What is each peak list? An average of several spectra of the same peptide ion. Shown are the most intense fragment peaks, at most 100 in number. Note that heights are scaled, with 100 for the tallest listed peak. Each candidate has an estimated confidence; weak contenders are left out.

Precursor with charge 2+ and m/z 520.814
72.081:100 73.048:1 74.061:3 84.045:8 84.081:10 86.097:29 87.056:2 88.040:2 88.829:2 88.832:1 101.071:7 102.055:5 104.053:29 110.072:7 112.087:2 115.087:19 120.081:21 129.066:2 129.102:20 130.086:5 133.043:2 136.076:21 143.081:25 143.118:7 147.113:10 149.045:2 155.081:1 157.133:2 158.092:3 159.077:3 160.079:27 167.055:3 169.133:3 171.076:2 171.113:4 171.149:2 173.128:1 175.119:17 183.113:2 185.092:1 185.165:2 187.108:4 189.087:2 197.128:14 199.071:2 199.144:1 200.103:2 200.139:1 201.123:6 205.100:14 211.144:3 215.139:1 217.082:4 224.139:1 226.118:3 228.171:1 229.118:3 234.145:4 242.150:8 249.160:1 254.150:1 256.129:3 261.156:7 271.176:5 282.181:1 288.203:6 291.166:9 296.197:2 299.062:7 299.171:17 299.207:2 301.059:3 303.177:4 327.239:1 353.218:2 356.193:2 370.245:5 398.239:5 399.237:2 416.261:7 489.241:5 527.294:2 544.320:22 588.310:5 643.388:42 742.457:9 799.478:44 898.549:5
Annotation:
175.119  y1
288.203  y2
416.261  y3
544.320  y4
643.388  y5
742.457  y6
799.478  y7
898.549  y8
143.081  b2
242.150  b3
299.171  b4
398.239  b5
158.092  y1-NH3
271.176  y2-NH3
399.237  y3-NH3
527.294  y4-NH3
224.139  b3-H2O
115.087  a2
370.245  a5
143.118  internal AV-CO
171.113  internal AV
171.149  internal VV-CO
199.144  internal VV
356.193  internal VQQ
72.081  imm(V)
84.045  imm(Q-NH3)
86.097  imm(L/I)
101.071  imm(Q)
112.087  imm(R-NH3)
Peptide call: AAVGVVQQLR (0.99)
Modifications: none
Theoretical neutral mass: 1039.6138 Da
Matched intensity: 57%
Protein match: Multidrug resistance-like ATP-binding protein MdlB (mdlB, P0AAG5)
Protein's organism: Escherichia coli
Order not fixed by the main ion series: none

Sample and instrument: Biological source: Escherichia coli. Acquired with HCD fragmentation.